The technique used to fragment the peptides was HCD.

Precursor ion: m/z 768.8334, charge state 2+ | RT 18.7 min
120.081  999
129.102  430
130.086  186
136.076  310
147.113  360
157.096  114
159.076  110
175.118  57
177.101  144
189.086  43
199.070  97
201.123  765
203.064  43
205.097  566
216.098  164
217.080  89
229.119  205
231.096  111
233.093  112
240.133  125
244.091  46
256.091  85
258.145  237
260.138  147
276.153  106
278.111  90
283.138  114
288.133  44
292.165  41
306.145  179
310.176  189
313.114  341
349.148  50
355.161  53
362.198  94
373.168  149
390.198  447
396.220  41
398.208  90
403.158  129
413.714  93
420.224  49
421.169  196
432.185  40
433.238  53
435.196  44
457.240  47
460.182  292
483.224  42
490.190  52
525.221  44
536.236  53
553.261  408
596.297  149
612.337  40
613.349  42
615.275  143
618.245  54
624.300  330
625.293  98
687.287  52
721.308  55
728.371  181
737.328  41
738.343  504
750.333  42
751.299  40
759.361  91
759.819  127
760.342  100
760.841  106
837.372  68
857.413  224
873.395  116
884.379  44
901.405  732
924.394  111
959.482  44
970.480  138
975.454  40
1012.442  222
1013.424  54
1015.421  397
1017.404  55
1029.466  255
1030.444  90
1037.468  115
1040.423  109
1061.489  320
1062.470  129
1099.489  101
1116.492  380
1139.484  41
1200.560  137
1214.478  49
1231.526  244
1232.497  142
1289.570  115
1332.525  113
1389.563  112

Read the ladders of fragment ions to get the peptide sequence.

Charge 2+ and m/z 768.8334 put the neutral mass of the precursor at 1535.652 Da.

y ions in order from the C-terminus, measured from water plus a proton (19.018):
y1 147.113: +128.095 = K
y2 276.153: +129.040 = E
y3 390.198: +114.045 = N
y4 553.261: +163.063 = Y
y5 624.300: +71.039 = A
y6 738.343: +114.043 = N
y7 901.405: +163.062 = Y
y8 1029.466: +128.061 = Q
y9 1116.492: +87.026 = S
y10 1231.526: +115.034 = D
End of the y ladder to MH+: 305.13 = a gap (residues unknown)

b series, read from the N-terminus, starting from a proton (1.007):
b2 205.097: +204.090 = a gap that fits F + G (order open)
b3 306.145: +101.048 = T
b4 421.169: +115.024 = D

Result: <204.090>TDSQYNAYNEK, incomplete where a mass is shown.

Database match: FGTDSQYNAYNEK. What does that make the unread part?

FG weighs 204.090, for the gap of 204.090.
Calculated mass 1535.653 Da; observed 1535.652 Da.

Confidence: 99%
Peaks accounted for: 147.113 (y1) | 276.153 (y2) | 390.198 (y3) | 553.261 (y4) | 624.300 (y5) | 738.343 (y6) | 901.405 (y7) | 1029.466 (y8) | 1116.492 (y9) | 1231.526 (y10) | 205.097 (b2) | 306.145 (b3) | 421.169 (b4) | 129.102 (y1-H2O) | 130.086 (y1-NH3) | 258.145 (y2-H2O) | 373.168 (y3-NH3) | 536.236 (y4-NH3) | 721.308 (y6-NH3) | 884.379 (y7-NH3) | 1012.442 (y8-NH3) | 288.133 (b3-H2O) | 403.158 (b4-H2O) | 490.190 (b5-H2O) | 618.245 (b6-H2O) | 177.101 (a2) | 159.076 (int GT) | 189.086 (int TD-CO) | 199.070 (int TD-H2O) | 203.064 (int DS) | 216.098 (int SQ) | 217.080 (int TD) | 244.091 (int NE) | 278.111 (int YN) | 349.148 (int YNA) | 120.081 (Imm-F) | 136.076 (Imm-Y)